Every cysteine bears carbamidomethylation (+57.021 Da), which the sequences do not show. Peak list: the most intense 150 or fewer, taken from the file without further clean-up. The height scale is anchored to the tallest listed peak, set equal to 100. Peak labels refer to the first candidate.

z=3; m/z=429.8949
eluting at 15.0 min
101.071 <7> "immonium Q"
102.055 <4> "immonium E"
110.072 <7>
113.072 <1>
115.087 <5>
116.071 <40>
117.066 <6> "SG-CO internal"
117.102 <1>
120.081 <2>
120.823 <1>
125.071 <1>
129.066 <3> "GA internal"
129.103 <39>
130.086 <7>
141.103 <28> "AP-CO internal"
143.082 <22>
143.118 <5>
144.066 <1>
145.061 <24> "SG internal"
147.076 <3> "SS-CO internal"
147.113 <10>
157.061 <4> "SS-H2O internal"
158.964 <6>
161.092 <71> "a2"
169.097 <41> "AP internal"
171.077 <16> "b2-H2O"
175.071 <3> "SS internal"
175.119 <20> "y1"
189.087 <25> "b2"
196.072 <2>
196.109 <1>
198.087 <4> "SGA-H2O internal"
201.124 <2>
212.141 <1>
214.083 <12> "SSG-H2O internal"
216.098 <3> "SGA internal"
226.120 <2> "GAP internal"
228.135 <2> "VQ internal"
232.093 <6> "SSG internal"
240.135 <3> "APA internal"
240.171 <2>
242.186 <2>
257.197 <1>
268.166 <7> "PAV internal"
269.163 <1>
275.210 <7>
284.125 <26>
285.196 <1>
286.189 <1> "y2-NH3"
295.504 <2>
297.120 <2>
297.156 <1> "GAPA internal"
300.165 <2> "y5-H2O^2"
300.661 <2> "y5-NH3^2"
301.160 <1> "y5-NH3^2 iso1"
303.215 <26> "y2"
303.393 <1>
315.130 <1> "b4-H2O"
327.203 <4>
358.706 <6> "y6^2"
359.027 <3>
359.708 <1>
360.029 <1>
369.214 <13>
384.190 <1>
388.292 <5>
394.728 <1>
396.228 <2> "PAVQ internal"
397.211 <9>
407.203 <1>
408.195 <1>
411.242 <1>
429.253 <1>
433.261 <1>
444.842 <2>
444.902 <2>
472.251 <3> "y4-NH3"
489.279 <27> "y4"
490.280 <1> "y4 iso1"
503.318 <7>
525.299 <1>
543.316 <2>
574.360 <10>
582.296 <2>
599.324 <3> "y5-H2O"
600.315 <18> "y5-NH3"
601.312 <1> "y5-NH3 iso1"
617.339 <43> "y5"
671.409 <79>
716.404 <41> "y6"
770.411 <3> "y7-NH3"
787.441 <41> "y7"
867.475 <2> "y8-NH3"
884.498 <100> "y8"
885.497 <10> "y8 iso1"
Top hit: TSSGAPAVQGEKR (prob. 0.99)
Modified residues: none | Molecular formula: C52H90N18O20 | Monoisotopic mass: 1286.6579 Da | Mass error: +3.9 ppm
Probable co-eluting peptide: TSPADIKK/2 at m/z 430.25, with y1 147.113, y2 275.210, y3 388.292, y4 503.318, y5 574.360, y6 671.409

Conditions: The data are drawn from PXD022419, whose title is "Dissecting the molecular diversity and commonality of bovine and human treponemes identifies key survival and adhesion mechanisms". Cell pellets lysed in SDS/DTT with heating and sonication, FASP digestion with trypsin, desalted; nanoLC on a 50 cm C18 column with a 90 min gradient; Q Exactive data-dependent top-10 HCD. Conditions of this sample: material: cell pellet. Peptides were generated by digestion with trypsin. The instrument in this experiment was Q Exactive.